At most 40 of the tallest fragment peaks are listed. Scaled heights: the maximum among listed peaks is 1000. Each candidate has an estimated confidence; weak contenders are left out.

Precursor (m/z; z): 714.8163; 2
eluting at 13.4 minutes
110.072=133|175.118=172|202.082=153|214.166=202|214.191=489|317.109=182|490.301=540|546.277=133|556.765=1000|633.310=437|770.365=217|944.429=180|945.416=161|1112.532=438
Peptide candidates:
- SNDPASSHSHFSR (confidence 99%)
Modifications: none
Chemical formula: C58H85N21O22
Calculated mass: 1427.6178 Da
Precursor mass error: +0.2 ppm
Intensity explained: 69%
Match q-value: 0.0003
Species: Dreissena polymorpha
Observed mass: 1427.618 Da
Stretches of unproven order: S1-N2, P4-A5, H10-S12
Annotation: 110.072 is Imm-H | 175.118 is y1 | 202.082 is b2 | 317.109 is b3 | 546.277 is y4 | 556.765 is y10++ | 633.310 is y5 | 770.365 is y6 | 944.429 is y8 | 1112.532 is y10

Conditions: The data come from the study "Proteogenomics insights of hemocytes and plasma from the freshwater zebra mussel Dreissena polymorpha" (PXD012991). Sample origin: Dreissena polymorpha. The peptides come from proteins digested with trypsin. The peptides were measured on Q Exactive.